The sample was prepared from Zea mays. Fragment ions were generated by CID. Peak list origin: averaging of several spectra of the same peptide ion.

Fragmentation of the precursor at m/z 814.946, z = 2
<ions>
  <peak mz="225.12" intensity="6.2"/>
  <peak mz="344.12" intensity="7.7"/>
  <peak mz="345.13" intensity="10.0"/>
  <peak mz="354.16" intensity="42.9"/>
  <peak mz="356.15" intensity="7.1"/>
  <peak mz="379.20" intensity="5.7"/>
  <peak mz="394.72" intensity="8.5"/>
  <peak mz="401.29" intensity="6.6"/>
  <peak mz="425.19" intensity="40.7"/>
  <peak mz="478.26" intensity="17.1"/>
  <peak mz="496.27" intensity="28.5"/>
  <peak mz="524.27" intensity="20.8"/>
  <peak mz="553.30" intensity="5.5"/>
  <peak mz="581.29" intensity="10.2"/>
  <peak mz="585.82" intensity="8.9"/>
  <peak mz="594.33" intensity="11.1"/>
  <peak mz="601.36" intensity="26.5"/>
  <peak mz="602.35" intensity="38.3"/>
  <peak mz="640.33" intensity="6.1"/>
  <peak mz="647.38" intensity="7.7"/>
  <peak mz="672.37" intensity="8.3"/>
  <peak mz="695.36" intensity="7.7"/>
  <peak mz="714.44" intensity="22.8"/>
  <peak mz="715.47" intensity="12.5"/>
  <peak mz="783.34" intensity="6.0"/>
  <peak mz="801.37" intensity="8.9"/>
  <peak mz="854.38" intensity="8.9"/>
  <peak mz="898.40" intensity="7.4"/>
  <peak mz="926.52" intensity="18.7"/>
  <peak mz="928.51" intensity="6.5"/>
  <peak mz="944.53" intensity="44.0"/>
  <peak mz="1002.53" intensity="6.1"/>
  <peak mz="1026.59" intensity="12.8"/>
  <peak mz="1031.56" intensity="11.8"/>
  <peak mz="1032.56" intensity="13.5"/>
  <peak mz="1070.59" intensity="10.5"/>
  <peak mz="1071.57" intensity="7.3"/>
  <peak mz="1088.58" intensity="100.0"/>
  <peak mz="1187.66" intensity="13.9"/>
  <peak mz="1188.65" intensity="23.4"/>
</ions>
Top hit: QLEAVGSETLAELIR - almost certain, 99%
Modified residues: none | Intensity explained: 64% | Bond coverage: 7 of 14 | Residues the ladder does not order: Q1-A4, E8-T9, A11-E12, L13-R15
Assignments: 225.12 -> b2-NH3 | 354.16 -> b3-NH3 | 401.29 -> y3 | 425.19 -> b4-NH3 | 524.27 -> b5-NH3 | 581.29 -> b6-NH3 | 585.82 -> y11-NH3++ | 594.33 -> y11++ | 601.36 -> y5 | 714.44 -> y6 | 898.40 -> b9-NH3 | 926.52 -> y8-H2O | 944.53 -> y8 | 1031.56 -> y9 | 1032.56 -> y9 isotope | 1070.59 -> y10-H2O | 1071.57 -> y10-NH3 | 1088.58 -> y10 | 1187.66 -> y11